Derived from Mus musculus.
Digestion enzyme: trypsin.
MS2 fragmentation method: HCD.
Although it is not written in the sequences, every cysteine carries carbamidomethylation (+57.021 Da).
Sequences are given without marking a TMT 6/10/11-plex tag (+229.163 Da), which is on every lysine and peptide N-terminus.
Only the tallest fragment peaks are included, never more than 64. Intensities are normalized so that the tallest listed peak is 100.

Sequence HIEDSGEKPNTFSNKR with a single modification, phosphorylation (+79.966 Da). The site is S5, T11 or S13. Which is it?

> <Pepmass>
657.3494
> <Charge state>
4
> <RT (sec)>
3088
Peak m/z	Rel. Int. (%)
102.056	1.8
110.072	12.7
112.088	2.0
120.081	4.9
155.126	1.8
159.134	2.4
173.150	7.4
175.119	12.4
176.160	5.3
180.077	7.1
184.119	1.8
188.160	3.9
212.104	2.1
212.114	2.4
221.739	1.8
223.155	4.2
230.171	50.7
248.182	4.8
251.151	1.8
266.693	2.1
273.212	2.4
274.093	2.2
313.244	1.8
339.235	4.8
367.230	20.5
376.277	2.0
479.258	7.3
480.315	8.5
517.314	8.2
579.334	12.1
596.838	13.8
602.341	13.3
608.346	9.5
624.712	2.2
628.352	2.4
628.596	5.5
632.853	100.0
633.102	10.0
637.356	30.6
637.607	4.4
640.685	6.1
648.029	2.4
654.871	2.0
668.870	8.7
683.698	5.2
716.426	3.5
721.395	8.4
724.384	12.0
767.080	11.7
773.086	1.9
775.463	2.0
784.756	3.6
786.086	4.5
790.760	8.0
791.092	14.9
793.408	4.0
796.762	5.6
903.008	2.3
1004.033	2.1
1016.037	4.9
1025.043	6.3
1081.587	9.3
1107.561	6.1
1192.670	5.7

Modified at S5: HIEDS(ph)GEKPNTFSNKR. Supporting ion data: y9³⁺ at 517.314, y11³⁺ at 579.334 and y8²⁺ at 596.838. Fit: S5, not T11. Compatible with y9³⁺ at 517.314, y11³⁺ at 579.334 and y8²⁺ at 596.838: S5. Not compatible: S13.

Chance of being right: 99%
Ion assignments: y1 = 175.119; y2²⁺ = 266.693; y8 = 1192.670; y8²⁺ = 596.838; y9²⁺ = 775.463; y9³⁺ = 517.314; y11³⁺ = 579.334; b1 = 367.230; b1²⁺ = 184.119; b2 = 480.315; b4 = 724.384; y4-NH3 = 716.426; y12-H3PO4²⁺ = 903.008; y14-H3PO4²⁺ = 1025.043; y15-H3PO4²⁺ = 1081.587; b5-H3PO4 = 793.408; b8-H3PO4²⁺ = 668.870; a1 = 339.235; precursor-H3PO4⁴⁺ = 632.853; internal PN = 212.104; imm E = 102.056; imm H = 110.072; imm R-NH3 = 112.088; imm F = 120.081; intact tag = 230.171; precursor-H3PO4⁴⁺ isotope = 633.102